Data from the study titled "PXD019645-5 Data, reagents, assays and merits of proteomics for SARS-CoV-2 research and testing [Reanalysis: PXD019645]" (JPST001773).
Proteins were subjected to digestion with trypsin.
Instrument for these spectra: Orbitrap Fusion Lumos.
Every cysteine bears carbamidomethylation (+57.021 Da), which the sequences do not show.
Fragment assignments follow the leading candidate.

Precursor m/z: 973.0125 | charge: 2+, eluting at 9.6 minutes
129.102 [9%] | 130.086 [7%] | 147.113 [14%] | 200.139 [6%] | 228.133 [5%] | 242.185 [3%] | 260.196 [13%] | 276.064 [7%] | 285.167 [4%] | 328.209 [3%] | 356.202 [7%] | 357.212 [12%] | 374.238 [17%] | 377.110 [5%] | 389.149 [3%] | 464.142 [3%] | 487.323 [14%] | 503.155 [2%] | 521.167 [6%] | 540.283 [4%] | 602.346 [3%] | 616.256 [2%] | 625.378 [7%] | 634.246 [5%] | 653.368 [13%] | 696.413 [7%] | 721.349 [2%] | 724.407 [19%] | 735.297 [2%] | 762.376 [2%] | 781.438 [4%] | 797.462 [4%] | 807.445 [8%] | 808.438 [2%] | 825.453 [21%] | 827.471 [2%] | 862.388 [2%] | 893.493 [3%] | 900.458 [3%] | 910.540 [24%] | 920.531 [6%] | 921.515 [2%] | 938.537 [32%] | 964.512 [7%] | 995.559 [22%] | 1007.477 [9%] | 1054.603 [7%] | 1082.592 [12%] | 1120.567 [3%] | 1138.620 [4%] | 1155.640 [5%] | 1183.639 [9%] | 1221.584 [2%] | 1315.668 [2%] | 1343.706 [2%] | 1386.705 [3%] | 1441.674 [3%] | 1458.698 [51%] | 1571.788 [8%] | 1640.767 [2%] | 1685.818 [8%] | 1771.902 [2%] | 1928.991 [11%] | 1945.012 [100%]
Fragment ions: y1-H2O 129.102 | y1-NH3 130.086 | y1 147.113 | internal LN-CO 200.139 | internal LN 228.133 | y2-H2O 242.185 | y2 260.196 | internal CD 276.064 | b2 285.167 | a3 328.209 | b3 356.202 | y3-NH3 357.212 | y3 374.238 | internal TCD 377.110 | internal CDL 389.149 | internal STCD 464.142 | y4 487.323 | b5 540.283 | y5 602.346 | a6 625.378 | b6 653.368 | a7 696.413 | b7 724.407 | y6 762.376 | a8 797.462 | b8-H2O 807.445 | b8-NH3 808.438 | b8 825.453 | a9 910.540 | b9-H2O 920.531 | b9-NH3 921.515 | b9 938.537 | b10 995.559 | y9 1007.477 | a11 1054.603 | b11 1082.592 | y10 1120.567 | a12 1155.640 | b12 1183.639 | b14-NH3 1441.674 | b14 1458.698 | b15 1571.788 | b16 1685.818 | y17-NH3 1771.902 | p 1945.012
Call: RQAPSIATIGSTCDLNLK - firm
Modifications: only the fixed ones | Elemental formula: C81H141N25O28S | Calculated mass: 1944.0099 Da | Precursor error: +0.3 ppm | Backbone bonds with an ion: 15 of 17 | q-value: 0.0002 | Observed mass: 1944.010 Da | Order not fixed by the main ion series: R1-Q2, P4-S5